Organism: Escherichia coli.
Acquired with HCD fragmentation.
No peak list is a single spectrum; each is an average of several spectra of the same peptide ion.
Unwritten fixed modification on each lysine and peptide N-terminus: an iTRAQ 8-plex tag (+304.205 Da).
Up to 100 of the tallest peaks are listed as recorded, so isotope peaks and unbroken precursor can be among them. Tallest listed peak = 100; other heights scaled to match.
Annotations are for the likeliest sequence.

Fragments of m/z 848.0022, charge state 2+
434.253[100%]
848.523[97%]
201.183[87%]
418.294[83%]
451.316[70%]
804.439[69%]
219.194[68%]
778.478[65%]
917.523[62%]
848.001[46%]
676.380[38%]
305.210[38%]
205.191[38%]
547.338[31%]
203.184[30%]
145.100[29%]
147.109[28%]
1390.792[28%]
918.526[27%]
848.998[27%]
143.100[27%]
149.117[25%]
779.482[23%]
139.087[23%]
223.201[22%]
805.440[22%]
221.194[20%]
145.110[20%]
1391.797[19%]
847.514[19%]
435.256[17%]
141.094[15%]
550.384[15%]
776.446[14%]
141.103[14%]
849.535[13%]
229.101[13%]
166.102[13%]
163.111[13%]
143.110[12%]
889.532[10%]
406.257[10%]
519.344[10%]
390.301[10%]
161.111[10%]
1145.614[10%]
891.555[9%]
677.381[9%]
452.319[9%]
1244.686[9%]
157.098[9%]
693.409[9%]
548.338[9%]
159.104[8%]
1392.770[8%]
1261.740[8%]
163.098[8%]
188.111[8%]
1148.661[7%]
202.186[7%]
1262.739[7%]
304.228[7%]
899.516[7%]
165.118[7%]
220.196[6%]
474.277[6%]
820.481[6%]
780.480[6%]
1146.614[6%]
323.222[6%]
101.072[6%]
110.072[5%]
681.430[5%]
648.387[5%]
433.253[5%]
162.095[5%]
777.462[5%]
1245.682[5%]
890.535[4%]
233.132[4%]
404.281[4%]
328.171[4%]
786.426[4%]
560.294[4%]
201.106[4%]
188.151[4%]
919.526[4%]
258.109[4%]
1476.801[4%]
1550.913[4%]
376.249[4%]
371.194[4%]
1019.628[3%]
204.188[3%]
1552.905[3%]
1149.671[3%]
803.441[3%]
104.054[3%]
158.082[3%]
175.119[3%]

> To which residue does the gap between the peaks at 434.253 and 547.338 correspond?
Spacing 113.085 -> leucine or isoleucine (L/I), residue mass 113.084.

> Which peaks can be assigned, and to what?
y1 = 451.316, y2 = 550.384, y3 = 681.430, y4 = 778.478, y5 = 891.555, y6 = 1019.628, y7 = 1148.661, y8 = 1261.740, b1 = 434.253, b2 = 547.338, b3 = 676.380, b4 = 804.439, b5 = 917.523, b7 = 1145.614, b8 = 1244.686, b4-H2O = 786.426, b5-H2O = 899.516, a1 = 406.257, a2 = 519.344, a3 = 648.387, a4 = 776.446, a5 = 889.532, precursor++ = 848.001, internal PMV = 328.171, internal IEQ = 371.194, imm. Q = 101.072, imm. M = 104.054, tag ion = 305.210, b1 M+1 = 435.256, y1 M+1 = 452.319, b2 M+1 = 548.338, b3 M+1 = 677.381, a4 M+1 = 777.462, y4 M+1 = 779.482, y4 M+2 = 780.480, b4 M+1 = 805.440, a5 M+1 = 890.535, b5 M+1 = 918.526, b5 M+2 = 919.526, b7 M+1 = 1146.614, y7 M+1 = 1149.671, b8 M+1 = 1245.682, y8 M+1 = 1262.739

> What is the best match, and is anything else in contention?
EIEQLPMVK
Confidence: confident, 99%

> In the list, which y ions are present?
y1, y2, y3, y4, y5, y6, y7 and y8.

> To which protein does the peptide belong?
PTS system trehalose-specific EIIBC component (treB, P36672), residues 47 to 55.